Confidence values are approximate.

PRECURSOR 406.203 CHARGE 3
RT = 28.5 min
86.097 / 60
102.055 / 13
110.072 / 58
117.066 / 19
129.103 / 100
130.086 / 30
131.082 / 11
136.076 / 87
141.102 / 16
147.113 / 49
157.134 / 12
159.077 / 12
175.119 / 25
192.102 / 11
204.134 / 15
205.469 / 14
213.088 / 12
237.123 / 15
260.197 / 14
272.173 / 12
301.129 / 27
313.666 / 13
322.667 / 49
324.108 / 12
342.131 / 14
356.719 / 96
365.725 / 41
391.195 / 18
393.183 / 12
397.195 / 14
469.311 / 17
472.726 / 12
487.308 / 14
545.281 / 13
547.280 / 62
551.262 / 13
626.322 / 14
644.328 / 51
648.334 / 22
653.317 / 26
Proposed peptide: [+57.0215]-SKYHPDEVGK - more likely than not, 70%
Neutral mass: 1215.587 Da
Peaks accounted for: 147.11 [y1], 204.13 [y2], 547.28 [y5], 644.33 [y6], 322.67 [y6++], 391.20 [y7++], 472.73 [y8++], 393.18 [b6++], 129.10 [y1-H2O], 130.09 [y1-NH3], 626.32 [y6-H2O], 313.67 [y6-H2O++], 653.32 [b5-NH3], 117.07 [a1], 213.09 [int PD], 301.13 [int YH], 342.13 [int PDE], 102.06 [immonium E], 110.07 [immonium H], 136.08 [immonium Y]

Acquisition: The sample comes from Homo sapiens. Recorded for this sample: material: anti-Flag immunoprecipitate from whole-cell lysate; extract: Flag affinity pull-down, SDS-PAGE gel bands. Digestion: trypsin. Spectra from Q Exactive HF, fragmentation method HCD.